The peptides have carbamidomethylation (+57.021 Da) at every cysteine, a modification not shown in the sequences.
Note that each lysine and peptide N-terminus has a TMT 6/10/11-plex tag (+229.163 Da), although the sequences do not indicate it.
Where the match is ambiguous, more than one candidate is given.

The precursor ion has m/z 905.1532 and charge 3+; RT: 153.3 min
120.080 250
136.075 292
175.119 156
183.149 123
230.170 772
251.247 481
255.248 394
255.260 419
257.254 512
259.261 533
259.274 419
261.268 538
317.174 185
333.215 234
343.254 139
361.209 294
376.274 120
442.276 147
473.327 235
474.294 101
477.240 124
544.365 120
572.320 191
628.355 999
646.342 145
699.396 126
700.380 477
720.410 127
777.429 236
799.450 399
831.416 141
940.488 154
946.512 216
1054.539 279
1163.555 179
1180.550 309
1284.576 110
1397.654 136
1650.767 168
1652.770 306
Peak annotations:
m/z 376.274: y(1)
m/z 473.327: y(2)
m/z 544.365: y(3)
m/z 343.254: b(1)
m/z 720.410: b(4)
m/z 777.429: b(5)
m/z 940.488: b(6)
m/z 1054.539: b(7)
m/z 120.080: immonium F
m/z 136.075: immonium Y
m/z 230.170: intact tag
Best candidate: LFTEGYNVPPGSTYTAIEAPK [very likely]
Modifications: only the fixed ones | Explained intensity: 24% | Cleavages seen: 8 of 20 | From protein: Complex I-49kD (MGAL_10B067506, A0A8B6F6I0) | Species: Mytilus galloprovincialis
Apparently also in the isolation window: MLGDAGGYADWPIGR, charge 2, m/z 904.45; its peaks: y(1) 175.119, y(4) 442.276, b(2) 474.294, y(5) 628.355, b(4) 646.342, b(7) 831.416, b(10) 1180.550

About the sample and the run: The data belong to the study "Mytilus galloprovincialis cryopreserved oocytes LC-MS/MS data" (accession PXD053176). The biological material was derived from Mytilus galloprovincialis. Experimental condition: material: oocytes; multiplexed conditions: seawater control, DMSO 1.5 M, ethylene glycol 1.5 M, each cryoprotectant with flash freezing or monitored slow freezing; fraction: 5. Proteins were proteolysed with trypsin. The instrument used was LTQ Orbitrap Elite.